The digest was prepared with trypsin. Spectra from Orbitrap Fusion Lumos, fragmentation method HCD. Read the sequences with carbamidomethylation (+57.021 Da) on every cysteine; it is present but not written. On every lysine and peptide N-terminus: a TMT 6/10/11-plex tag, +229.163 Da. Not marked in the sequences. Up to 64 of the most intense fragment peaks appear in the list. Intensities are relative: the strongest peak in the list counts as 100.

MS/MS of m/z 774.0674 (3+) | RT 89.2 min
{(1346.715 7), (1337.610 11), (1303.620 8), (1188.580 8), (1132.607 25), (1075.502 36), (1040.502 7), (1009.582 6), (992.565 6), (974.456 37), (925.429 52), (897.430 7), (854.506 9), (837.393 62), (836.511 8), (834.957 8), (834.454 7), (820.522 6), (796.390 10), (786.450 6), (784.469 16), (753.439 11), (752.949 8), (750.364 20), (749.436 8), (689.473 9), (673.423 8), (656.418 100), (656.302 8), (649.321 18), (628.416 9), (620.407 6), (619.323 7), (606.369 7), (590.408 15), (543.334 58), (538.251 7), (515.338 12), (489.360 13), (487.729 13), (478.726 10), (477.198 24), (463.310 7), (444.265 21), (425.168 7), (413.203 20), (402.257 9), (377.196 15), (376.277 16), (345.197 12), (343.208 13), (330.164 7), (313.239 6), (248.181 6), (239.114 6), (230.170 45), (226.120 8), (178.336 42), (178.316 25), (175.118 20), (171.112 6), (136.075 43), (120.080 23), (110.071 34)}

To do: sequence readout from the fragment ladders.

The precursor at m/z 774.0674, charge 3+, has a neutral mass of 2319.180 Da.

From a start of water plus a proton (19.018), the y ions read from the C-terminal end:
y1 175.118: +156.100 = R
y3 377.196: +202.078 = a mass that would fit A + M, or D + S, or T + T
y5 619.323: +242.127 = a mass that would fit E + L/I
y6 750.364: +131.041 = M
y7 837.393: +87.029 = S
y8 974.456: +137.063 = H
y9 1075.502: +101.046 = T
y10 1188.580: +113.078 = L/I
y11 1303.620: +115.040 = D
Last y ion to MH+: 1016.57 = a gap (residues unknown)

b fragments, read from the N-terminus, starting with one proton (1.007):
b1 345.197: +344.190 = D with the terminal +229.16
b2 444.265: +99.068 = V
b3 543.334: +99.069 = V
b4 656.418: +113.084 = L/I
b? 1132.607: +476.189 = a gap (residues unknown)

Given the precursor mass, the b ion at 656.418 and the y ion at 1303.620 break bonds that are 361.16 apart: a gap (residues unknown)

Combined: DVVL[gap 361.16]DLTHSM[gap 242.127][gap 202.078]R. These steps give only the mass of each gap. Any L could be I.

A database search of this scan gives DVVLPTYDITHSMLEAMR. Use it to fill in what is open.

361.16 Da is PTY, whose residues add up to 361.164.
242.127 Da is LE, whose residues add up to 242.127.
202.078 Da is AM, whose residues add up to 202.078.
The peptide's calculated mass is 2319.181 Da.

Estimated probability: 0.99
Peak identities: imm(H) 110.071 | imm(Y) 136.075 | y1+ 175.118 | intact tag 230.170 | int TH 239.114 | int DIT 330.164 | b1+ 345.197 | y3+ 377.196 | b2+ 444.265 | int PTYD 477.198 | y8-H2O++ 478.726 | y8++ 487.729 | a3+ 515.338 | y9++ 538.251 | b3+ 543.334 | y5+ 619.323 | b4+ 656.418 | y6+ 750.364 | b6-H2O+ 836.511 | y7+ 837.393 | y8+ 974.456 | y9+ 1075.502 | b8+ 1132.607 | y10+ 1188.580 | y11+ 1303.620